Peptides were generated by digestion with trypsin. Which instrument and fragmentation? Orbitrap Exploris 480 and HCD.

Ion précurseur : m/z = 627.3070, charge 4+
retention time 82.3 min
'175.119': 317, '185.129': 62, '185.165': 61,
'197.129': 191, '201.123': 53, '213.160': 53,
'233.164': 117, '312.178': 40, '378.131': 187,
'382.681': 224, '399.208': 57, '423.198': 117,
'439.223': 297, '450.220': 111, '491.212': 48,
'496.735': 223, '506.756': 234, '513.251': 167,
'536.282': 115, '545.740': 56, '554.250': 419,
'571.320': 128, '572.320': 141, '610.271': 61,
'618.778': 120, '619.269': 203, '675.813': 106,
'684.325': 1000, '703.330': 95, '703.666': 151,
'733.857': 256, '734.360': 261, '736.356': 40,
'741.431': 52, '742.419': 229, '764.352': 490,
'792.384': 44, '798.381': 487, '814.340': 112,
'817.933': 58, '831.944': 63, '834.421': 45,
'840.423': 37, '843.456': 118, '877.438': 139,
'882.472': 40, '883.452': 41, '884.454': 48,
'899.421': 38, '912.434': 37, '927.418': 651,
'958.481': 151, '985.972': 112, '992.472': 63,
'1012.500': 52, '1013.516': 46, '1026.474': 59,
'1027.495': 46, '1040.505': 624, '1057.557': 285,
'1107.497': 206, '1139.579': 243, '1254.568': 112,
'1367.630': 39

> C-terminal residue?
R (arginine).

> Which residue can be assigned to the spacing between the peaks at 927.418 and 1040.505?
The residue matching the gap of 113.087 is leucine or isoleucine (L/I), residue mass 113.084.

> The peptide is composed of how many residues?
The peptide is 21 residues long.

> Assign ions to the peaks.
175.119 [y1 +R]; 312.178 [y2 +H]; 399.208 [y3 +S]; 513.251 [y4 +N]; 764.352 [y6 +HN]; 382.681 [y6++]; 877.438 [y7 +L]; 439.223 [y7++]; 992.472 [y8 +D]; 496.735 [y8++]; 1107.497 [y9 +D]; 554.250 [y9++]; 1254.568 [y10 +F]; 1367.630 [y11 +L]; 684.325 [y11++]; 733.857 [y12++ +V]; 912.434 [y15++ +DEL]; 985.972 [y16++ +F]; 736.356 [y18+++ +VH]; 536.282 [b5]; 798.381 [b7 +FD]; 927.418 [b8 +E]; 1040.505 [b9 +L]; 1139.579 [b10 +V]; 703.330 [b18+++]; 610.271 [y5-NH3]; 545.740 [y9-NH3++]; 618.778 [y10-H2O++]; 619.269 [y10-NH3++]; 675.813 [y11-NH3++]; 899.421 [a8]; 185.165 [int. LV-CO]; 213.160 [int. LV]; 378.131 [int. FDD]; 423.198 [int. GEVH]; 491.212 [int. LFDD]; 703.666 [b18+++ M+1]; 734.360 [y12++ M+1]

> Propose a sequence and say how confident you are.
IGEVHFDELVLFDDLHNNSHR (prob. 0.99)

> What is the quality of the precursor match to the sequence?
We calculate m/z 627.3082, so the error is -1.9 ppm.

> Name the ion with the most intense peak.
It is y11++ at m/z 684.325: the last 11 residues (LFDDLHNNSHR), charge 2+.